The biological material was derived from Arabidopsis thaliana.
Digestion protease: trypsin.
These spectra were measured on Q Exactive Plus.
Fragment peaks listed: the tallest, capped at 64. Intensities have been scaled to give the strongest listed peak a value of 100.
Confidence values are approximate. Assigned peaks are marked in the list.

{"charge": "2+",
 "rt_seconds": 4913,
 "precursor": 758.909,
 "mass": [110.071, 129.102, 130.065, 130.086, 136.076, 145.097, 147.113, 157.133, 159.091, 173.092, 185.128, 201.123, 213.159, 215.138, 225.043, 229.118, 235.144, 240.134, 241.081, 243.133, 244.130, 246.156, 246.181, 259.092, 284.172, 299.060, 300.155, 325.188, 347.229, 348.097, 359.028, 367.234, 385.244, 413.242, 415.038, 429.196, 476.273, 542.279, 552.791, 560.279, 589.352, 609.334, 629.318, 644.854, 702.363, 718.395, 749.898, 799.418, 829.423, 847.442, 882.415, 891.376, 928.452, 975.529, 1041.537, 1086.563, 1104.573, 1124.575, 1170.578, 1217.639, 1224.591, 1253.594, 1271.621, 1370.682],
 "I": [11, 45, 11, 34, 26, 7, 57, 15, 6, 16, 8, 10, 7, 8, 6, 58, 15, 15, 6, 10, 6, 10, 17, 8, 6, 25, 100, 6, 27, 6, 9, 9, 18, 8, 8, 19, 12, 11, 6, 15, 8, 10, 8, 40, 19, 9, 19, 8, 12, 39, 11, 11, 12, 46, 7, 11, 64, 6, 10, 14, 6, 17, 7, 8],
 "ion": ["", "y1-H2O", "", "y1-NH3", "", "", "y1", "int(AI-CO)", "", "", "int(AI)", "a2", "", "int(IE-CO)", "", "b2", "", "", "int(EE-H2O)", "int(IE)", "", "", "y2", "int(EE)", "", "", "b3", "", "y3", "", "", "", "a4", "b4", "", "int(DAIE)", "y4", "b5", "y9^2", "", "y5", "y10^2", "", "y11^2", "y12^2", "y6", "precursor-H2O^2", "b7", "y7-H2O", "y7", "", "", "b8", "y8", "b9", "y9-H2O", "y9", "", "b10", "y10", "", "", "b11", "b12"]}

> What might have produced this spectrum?
LDAIEKEELETVK, probability 99%

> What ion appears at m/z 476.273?
The signal at m/z 476.273 corresponds to y4, namely the last 4 residues (ETVK), charge 1+.

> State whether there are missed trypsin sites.
1 found, after K6.

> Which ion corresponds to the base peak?
At m/z 300.155 the ion is b3, which denotes the first 3 residues (LDA), charge 1+.

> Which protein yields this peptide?
Similarity to heat shock protein (Q9FND5), residues 1213 to 1225; it is shared, with other genes numbering 5.